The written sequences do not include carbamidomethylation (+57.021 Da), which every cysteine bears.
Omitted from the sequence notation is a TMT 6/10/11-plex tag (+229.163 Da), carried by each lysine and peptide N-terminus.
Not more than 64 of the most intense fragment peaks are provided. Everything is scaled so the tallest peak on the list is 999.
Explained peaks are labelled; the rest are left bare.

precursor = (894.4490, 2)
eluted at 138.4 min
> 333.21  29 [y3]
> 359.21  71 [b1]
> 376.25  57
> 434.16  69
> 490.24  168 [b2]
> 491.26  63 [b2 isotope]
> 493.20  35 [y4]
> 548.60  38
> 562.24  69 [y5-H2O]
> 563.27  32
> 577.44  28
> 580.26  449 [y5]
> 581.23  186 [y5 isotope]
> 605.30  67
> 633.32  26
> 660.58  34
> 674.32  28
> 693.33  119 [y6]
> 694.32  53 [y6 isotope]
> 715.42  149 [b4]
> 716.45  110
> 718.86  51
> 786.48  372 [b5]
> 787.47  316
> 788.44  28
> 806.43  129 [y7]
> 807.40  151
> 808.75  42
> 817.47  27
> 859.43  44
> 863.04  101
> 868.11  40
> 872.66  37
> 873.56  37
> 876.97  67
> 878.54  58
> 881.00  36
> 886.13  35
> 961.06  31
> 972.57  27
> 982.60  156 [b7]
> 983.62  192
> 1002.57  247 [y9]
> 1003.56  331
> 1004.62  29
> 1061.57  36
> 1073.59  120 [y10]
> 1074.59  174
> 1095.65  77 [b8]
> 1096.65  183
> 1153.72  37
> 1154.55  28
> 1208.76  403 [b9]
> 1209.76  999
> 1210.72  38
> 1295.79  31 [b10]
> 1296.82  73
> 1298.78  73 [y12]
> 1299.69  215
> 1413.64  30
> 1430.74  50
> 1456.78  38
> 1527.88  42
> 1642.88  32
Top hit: EMPQAPVLISCADQ [99%]
PTMs: only the fixed ones; Elemental formula: C73[13C]4H127N18[15N]O25S2; Monoisotopic mass: 1786.8796 Da; Error: +2.1 ppm; Intensity explained: 42%; Bond coverage: 9 of 13; Organism: Homo sapiens; Measured neutral mass: 1786.883 Da; Order not shown by the fragments: P3-Q4, P6-V7, A12-Q14

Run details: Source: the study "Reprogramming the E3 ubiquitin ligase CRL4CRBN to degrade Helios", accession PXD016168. Species of origin: Homo sapiens. Sample conditions: run type: fraction series; strain: Jurkat; material: cells; health: T-cell acute lymphoblastic leukemia cell line; time: 4 hours; tmt channels: vehicle (DMSO) x3, ALV1 1 µM, ALV2 1 µM; fraction: 23. Peptides were produced with trypsin as the protease. The spectra come from Orbitrap Fusion Lumos, and fragmentation was by CID. Fragments were measured at unit resolution, so match them within 0.5 m/z.